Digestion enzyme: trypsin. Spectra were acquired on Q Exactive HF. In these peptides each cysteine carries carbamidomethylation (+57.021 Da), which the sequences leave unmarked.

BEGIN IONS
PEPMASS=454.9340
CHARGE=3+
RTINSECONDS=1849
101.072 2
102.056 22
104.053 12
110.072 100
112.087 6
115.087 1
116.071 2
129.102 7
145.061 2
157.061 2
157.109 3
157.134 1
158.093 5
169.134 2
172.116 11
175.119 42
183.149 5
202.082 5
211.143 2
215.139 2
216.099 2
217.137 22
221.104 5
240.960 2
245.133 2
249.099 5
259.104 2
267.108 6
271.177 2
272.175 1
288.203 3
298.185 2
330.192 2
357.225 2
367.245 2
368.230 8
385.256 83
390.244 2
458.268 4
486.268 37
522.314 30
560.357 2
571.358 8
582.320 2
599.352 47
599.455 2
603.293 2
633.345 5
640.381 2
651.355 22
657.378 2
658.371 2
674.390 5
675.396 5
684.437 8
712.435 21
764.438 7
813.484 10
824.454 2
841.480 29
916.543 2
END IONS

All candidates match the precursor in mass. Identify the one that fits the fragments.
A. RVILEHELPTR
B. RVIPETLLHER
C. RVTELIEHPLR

C
The number of matched b and y ions is 1 for A, 2 for B and 11 for C.

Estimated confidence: 0.99
Interpreted peaks: 110.072 = imm(H); 385.256 = y3; 599.352 = b5; 175.119 = y1; 486.268 = b4; 522.314 = y4; 841.480 = b7; 651.355 = y5; 102.056 = imm(E); 712.435 = b6; 813.484 = a7; 684.437 = a6; 368.230 = y3-NH3; 571.358 = a5; 764.438 = y6; 112.087 = imm(R-NH3); 267.108 = EH internal; 158.093 = y1-NH3; 633.345 = y5-H2O; 183.149 = PL-CO internal; 249.099 = EH-H2O internal; 288.203 = y2; 157.109 = y1-H2O; 582.320 = b5-NH3; 357.225 = b3; 367.245 = y3-H2O; 824.454 = b7-NH3; 271.177 = y2-NH3; 211.143 = PL internal